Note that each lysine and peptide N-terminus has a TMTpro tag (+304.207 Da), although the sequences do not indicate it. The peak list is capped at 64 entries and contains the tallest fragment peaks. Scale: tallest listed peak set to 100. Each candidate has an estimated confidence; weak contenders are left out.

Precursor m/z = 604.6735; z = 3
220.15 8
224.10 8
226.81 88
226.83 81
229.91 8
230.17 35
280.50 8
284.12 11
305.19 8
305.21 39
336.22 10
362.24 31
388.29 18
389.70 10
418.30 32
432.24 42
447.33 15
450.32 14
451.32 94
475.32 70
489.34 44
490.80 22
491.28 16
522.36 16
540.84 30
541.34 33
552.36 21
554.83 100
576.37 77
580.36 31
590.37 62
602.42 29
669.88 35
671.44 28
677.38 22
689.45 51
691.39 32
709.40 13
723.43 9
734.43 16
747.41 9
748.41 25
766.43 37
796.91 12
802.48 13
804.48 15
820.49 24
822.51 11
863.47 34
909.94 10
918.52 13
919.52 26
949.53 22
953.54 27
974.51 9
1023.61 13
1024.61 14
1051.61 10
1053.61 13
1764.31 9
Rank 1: LAISMEPGEEK - high
PTMs: only the fixed ones | Monoisotopic mass: 1810.9996 Da | Share of listed intensity explained: 37% | Bonds covered: 10 of 10 | Protein match: Type II secretion system protein GspH (Bd1590, Q6MMN6) | Protein positions: 65-75 | Protein's organism: Bdellovibrio bacteriovorus | Neutral mass: 1810.999 Da | Order taken from the database: none
Explained peaks: 284.12 (internal-EPG), 305.21 (cleaved tag), 418.30 (b1+), 432.24 (y5++), 451.32 (y1+), 489.34 (b2+), 580.36 (y2+), 602.42 (b3+), 671.44 (b4-H2O+), 689.45 (b4+), 691.39 (y3-H2O+), 709.40 (y3+), 748.41 (y4-H2O+), 766.43 (y4+), 802.48 (b5-H2O+), 820.49 (b5+), 863.47 (y5+), 949.53 (b6+), 974.51 (y6-H2O+)

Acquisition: The sample comes from Bdellovibrio bacteriovorus HD100. Sample details: strain: HD100 and K-12 MG1655; material: cell pellet; genotype: wild type; medium: Ca/HEPES buffer. Proteolysis: trypsin. Instrument | Orbitrap Fusion Lumos.